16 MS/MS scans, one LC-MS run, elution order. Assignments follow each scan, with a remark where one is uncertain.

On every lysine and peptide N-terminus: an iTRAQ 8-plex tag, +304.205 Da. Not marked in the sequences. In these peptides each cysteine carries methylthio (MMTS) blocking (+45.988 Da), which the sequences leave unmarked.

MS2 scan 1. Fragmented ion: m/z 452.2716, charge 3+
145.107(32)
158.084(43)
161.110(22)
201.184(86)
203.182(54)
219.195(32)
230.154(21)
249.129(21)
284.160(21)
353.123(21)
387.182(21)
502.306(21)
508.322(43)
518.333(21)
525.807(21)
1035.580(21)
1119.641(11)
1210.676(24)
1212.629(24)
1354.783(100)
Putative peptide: none found

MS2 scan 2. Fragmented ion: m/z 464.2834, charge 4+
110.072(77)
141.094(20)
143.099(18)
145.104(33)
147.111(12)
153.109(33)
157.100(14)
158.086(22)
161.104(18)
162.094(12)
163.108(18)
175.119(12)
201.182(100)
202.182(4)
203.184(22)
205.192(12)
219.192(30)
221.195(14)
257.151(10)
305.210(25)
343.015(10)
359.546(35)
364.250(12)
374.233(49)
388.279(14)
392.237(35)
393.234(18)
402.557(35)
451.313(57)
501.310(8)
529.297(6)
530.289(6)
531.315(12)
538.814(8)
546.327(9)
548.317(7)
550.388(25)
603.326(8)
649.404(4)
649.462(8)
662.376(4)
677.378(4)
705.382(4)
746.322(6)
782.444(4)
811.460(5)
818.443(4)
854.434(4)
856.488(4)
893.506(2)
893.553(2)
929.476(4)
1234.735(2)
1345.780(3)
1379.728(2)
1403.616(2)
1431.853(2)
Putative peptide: SHKDEVVK
Assignment confidence: 80%
Fragment matches:
immonium H 110.072
tag ion 305.210
b4+++ 359.546
a1 364.250
b1 392.237
b5+++ 402.557
y1 451.313
a2 501.310
b2 529.297
b4++ 538.814
y2 550.388
b5++ 603.326
y5 893.506

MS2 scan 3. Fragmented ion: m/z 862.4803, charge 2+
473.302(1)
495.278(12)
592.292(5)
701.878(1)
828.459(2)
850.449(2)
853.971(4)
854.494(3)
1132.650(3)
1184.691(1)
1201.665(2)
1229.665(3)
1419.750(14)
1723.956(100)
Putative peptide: no confident match

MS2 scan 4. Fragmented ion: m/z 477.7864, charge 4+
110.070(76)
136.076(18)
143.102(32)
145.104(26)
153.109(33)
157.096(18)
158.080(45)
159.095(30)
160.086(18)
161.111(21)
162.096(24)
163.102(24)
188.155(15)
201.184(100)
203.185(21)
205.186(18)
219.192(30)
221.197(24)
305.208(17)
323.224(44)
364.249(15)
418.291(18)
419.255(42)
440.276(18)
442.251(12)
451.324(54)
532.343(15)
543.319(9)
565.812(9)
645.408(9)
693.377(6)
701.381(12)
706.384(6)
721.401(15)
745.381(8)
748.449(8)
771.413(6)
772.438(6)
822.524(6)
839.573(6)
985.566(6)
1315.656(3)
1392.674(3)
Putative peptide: no reliable match

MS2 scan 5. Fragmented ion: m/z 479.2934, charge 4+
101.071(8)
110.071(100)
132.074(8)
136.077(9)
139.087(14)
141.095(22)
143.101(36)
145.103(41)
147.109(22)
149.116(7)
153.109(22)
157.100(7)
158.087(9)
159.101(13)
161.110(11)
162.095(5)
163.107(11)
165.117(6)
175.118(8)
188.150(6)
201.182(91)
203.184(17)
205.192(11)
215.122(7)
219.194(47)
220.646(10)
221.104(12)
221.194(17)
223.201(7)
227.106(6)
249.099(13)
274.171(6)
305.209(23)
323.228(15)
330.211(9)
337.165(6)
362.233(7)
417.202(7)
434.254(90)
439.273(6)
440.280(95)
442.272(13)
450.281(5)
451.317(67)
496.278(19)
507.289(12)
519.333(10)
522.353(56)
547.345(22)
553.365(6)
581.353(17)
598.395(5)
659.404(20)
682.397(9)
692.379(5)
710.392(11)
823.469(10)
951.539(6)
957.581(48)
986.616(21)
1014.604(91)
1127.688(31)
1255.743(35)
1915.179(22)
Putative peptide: unidentified

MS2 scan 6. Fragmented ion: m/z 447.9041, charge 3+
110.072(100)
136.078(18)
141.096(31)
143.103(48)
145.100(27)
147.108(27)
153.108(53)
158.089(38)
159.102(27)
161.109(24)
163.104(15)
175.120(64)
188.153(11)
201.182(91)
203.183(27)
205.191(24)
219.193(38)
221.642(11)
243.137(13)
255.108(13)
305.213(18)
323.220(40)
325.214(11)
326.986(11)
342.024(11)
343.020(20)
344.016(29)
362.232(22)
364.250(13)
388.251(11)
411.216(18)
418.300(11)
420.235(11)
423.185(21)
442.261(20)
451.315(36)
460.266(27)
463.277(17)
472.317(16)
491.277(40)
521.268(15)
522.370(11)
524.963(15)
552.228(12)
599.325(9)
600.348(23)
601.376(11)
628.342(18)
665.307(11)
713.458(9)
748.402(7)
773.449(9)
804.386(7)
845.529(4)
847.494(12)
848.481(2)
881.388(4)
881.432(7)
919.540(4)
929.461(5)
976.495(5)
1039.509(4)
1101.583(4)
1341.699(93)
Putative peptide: TDRLEVCR
Assignment confidence: 80%
Fragment matches:
y1-NH3 158.089
y1 175.120
tag ion 305.213
y6++ 411.216
y3 423.185
b5++ 460.266
y4 552.228
y5 665.307
b4-NH3 773.449
y6-NH3 804.386
prec 1341.699

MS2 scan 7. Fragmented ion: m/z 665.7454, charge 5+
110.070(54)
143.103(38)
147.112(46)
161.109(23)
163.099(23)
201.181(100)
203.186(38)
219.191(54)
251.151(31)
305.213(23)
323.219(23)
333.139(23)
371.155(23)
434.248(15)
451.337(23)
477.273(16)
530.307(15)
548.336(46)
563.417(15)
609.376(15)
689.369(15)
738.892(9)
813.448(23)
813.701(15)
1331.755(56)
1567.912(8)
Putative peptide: not identified

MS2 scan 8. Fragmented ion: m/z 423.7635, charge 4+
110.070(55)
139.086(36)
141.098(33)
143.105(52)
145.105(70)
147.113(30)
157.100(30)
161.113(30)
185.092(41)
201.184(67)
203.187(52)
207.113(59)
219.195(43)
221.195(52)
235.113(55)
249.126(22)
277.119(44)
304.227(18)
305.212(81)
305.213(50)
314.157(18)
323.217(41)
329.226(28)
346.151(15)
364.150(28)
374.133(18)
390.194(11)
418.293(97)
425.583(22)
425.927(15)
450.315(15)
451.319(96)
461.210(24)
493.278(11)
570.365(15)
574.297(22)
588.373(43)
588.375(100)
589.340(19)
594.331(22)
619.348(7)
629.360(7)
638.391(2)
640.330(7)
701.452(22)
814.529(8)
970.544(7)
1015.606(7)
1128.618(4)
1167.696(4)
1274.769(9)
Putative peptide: LPSFELLHK
Assignment confidence: 75%
Fragment matches:
immonium H 110.070
tag ion 305.212
SFE internal 364.150
b1 418.293
y8+++ 425.583
y1 451.319
ELLH internal 493.278
y2-H2O 570.365
y2 588.375
y7++ 589.340
y8-NH3++ 629.360
y3 701.452
y4 814.529

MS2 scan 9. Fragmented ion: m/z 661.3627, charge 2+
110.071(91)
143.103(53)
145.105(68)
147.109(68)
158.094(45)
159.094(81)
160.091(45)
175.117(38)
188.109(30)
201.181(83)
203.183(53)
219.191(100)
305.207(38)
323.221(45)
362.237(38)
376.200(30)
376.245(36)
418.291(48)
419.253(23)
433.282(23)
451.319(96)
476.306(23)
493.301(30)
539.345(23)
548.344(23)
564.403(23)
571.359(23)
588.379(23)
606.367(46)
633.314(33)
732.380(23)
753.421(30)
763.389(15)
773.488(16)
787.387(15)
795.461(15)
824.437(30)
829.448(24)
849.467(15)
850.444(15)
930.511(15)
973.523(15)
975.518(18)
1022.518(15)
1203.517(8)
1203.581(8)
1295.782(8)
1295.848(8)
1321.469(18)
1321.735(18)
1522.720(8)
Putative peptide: STPVYHASR
Assignment confidence: 60%
Fragment matches:
immonium H 110.071
y1-NH3 158.094
y1 175.117
b2 493.301
y5 633.314
y6 732.380
y7 829.448

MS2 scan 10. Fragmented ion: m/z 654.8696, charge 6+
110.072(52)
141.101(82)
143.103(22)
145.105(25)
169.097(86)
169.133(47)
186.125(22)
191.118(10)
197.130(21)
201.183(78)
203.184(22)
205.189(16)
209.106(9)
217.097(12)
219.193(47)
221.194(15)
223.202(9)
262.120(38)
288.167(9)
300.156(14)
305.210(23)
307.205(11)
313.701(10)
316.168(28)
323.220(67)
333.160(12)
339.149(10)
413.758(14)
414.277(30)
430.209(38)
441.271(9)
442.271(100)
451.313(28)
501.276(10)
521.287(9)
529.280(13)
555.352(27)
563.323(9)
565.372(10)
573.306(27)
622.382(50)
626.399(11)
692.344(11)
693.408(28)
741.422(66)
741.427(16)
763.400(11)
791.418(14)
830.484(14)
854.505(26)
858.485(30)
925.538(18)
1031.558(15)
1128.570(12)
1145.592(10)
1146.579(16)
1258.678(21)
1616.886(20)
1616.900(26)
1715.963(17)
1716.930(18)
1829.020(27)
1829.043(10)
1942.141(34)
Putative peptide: no peptide assigned

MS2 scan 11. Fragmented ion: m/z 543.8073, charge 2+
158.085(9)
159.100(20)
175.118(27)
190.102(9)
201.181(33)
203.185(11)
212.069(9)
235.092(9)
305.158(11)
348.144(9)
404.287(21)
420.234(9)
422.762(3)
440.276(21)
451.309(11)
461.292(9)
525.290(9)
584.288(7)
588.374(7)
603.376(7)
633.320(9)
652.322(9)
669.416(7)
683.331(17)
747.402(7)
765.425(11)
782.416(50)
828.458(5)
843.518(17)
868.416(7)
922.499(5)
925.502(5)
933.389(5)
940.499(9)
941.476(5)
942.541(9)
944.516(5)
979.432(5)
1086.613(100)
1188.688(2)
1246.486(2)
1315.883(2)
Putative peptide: no peptide assigned

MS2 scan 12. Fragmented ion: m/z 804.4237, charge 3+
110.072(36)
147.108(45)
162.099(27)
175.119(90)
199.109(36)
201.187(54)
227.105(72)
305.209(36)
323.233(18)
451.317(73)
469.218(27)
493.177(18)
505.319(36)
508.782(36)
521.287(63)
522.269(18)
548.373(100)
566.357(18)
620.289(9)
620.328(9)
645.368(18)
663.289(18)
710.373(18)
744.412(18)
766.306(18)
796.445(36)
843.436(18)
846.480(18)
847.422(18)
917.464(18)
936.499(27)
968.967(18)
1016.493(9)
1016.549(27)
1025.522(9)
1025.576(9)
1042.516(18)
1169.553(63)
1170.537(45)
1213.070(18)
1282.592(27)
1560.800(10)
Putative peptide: SEPLDAVLIEDELEELHR
Assignment confidence: 90%
Fragment matches:
immonium H 110.072
y1 175.119
b2 521.287
y6 796.445
b7 1016.549
y9 1169.553

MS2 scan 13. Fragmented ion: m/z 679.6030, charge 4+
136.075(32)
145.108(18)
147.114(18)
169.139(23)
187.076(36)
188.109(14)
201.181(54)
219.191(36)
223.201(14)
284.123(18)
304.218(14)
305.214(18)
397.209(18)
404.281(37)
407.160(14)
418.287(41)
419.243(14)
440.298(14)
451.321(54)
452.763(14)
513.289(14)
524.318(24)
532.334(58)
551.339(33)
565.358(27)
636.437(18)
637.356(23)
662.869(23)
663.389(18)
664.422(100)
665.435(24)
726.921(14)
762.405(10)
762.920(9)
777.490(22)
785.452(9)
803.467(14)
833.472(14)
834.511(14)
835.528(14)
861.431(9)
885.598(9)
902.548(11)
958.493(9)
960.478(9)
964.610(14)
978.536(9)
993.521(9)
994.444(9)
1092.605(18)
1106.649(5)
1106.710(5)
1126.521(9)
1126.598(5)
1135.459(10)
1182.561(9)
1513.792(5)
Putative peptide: not identified

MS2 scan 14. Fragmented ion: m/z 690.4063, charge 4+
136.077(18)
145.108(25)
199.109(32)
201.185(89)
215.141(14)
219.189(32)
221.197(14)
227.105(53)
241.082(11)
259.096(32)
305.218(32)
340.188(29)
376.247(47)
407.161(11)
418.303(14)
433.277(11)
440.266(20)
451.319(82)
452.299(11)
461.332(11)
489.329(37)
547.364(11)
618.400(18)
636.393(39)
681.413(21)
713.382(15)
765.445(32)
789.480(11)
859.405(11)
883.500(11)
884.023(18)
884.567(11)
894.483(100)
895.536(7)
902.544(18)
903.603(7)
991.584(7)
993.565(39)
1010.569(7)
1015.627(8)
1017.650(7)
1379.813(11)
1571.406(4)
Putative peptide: ALFEEVPELLTEAEKK
Assignment confidence: 90%
Fragment matches:
b1 376.247
y1 451.319
a2 461.332
b2 489.329
b3-H2O 618.400
b3 636.393
b4 765.445
b5 894.483
b6 993.565

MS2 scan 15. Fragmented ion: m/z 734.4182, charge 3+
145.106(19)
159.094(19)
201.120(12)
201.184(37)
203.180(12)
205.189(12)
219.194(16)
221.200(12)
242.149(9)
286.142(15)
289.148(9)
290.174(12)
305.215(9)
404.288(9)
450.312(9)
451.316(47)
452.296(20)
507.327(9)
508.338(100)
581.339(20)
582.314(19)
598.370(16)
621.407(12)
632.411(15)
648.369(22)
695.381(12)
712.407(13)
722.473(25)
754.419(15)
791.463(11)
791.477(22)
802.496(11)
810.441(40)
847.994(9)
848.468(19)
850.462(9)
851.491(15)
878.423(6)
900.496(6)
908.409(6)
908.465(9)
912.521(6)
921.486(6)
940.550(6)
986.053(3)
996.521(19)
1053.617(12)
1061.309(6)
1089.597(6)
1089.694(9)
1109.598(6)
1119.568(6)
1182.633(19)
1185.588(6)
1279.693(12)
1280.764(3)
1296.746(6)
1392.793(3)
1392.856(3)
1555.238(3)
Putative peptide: NYLDWLTSIPWGK
Assignment confidence: 90%
Fragment matches:
immonium W 159.094
tag ion 305.215
y1 451.316
y2 508.338
b2 582.314
y4 791.477
b4 810.441
b5 996.521
b6 1109.598

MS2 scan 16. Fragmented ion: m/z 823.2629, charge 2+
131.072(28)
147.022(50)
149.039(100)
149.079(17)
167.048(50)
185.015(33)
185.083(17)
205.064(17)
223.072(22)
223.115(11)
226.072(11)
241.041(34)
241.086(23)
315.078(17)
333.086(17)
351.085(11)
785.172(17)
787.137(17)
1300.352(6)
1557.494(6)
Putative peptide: none found

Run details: The biological source of the sample is Homo sapiens. Proteins were digested with trypsin. Data were collected on TripleTOF 5600.